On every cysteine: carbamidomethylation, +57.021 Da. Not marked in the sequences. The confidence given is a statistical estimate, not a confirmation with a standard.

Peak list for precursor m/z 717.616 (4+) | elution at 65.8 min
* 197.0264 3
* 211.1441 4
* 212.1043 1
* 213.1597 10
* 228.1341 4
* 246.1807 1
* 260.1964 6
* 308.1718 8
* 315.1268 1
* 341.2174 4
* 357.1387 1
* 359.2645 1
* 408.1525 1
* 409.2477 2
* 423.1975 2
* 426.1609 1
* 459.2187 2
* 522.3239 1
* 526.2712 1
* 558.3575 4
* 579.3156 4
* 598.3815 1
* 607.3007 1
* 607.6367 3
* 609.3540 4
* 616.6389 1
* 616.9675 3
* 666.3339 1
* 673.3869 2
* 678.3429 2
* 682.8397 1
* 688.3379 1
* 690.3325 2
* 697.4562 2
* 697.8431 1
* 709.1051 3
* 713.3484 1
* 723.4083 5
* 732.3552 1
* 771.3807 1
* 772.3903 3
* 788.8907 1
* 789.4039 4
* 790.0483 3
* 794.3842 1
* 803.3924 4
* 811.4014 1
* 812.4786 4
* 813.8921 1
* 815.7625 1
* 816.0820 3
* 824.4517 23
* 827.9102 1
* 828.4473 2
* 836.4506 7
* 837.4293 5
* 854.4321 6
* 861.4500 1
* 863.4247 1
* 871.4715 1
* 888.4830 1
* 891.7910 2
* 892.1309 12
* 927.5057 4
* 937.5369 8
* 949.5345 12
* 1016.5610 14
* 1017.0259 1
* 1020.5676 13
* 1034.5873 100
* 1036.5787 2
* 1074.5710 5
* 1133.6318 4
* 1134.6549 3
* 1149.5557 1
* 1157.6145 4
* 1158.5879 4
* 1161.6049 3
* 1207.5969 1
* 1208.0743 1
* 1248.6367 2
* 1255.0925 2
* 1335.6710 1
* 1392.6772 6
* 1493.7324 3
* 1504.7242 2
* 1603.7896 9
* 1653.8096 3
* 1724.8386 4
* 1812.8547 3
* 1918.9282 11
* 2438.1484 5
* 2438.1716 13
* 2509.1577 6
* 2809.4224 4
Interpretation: GHLDGFRVDKDGNIWHALYDGAAVIK
Reliability: very likely, 90%
Intensity explained: 24% | Bonds covered: 12 of 25 | Precursor neutral mass: 2866.435 Da | Residues the ladder does not order: G1-H2, G5-W15, G21-A22, I25-K26
What each peak is: y2 at 260.1964, y3 at 359.2645, y6 at 558.3575, y7 at 673.3869, y8 at 836.4506, y9 at 949.5345, y10 at 1020.5676, y11 at 1157.6145, y11++ at 579.3156, y22+++ at 815.7625, y24+++ at 891.7910, b3 at 308.1718, b4 at 423.1975, b4++ at 212.1043, b16+++ at 616.6389, b17 at 1918.9282, b19+++ at 732.3552, b22 at 2438.1716, b23 at 2509.1577, b23++ at 1255.0925, y16-NH3++ at 863.4247, DGAA internal at 315.1268, b16+++ isotope at 616.9675
Probably co-isolated: IVQTGSSSFDDKKDILVPLTNSLYVK (4+), giving b2 at 213.1597, y2 at 246.1807, b3 at 341.2174, y4 at 522.3239, y7 at 824.4517, y8 at 937.5369, y9 at 1034.5873

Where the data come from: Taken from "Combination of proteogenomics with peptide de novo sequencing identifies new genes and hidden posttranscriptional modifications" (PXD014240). Taxonomy: Sordaria macrospora. Experimental condition: strain: R19027 (wild type); genotype: wild type; genome: PRJNA391581; material: mycelium; time: 7 days; medium: BMM liquid medium; method: trypsin digestion, pH 8. Proteolysis: trypsin.